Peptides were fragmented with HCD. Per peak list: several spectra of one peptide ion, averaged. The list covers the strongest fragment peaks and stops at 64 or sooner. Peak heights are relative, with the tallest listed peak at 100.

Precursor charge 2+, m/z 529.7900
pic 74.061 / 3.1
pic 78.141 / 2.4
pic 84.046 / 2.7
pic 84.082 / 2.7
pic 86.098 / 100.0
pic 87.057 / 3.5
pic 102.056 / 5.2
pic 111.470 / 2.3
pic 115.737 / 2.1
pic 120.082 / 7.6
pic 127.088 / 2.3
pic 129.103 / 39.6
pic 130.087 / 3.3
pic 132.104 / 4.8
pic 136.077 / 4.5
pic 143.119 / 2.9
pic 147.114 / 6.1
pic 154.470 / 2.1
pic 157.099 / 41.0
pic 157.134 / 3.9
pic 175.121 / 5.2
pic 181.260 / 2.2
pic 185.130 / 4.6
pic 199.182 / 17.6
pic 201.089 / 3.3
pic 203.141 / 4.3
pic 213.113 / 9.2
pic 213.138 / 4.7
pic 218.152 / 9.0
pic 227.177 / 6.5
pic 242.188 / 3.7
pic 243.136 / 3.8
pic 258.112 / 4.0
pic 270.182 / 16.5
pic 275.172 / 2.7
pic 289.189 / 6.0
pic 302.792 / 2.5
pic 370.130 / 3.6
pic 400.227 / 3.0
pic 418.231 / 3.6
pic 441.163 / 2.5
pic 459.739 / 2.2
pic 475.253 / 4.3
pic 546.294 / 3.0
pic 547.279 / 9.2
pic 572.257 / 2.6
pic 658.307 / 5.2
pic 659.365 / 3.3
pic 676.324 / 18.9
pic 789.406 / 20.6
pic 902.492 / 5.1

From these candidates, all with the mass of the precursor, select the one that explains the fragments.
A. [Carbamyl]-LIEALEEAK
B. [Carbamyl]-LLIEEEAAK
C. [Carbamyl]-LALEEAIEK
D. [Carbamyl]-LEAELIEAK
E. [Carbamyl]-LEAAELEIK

B, namely [Carbamyl]-LLIEEEAAK. A count of matched b and y ions gives 6 for A, 10 for B, 3 for C, 4 for D and 3 for E.

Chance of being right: 0.99
Identified fragments:
ion	m/z
y1 +K	147.114
y2 +A	218.152
y3 +A	289.189
y4 +E	418.231
y5 +E	547.279
y6 +E	676.324
y7 +I	789.406
y8 +L	902.492
b1 +[Carbamyl]-L	157.099
b2 +L	270.182
y1-NH3	130.087
y4-H2O	400.227
y6-H2O	658.307
a1	129.103
a2	242.188
int(LI-CO)	199.182
int(EA)	201.089
int(LI)	227.177
int(IE)	243.136
Imm-E-H2O	84.046
Imm-K-NH3	84.082
Imm-L/I	86.098
Imm-E	102.056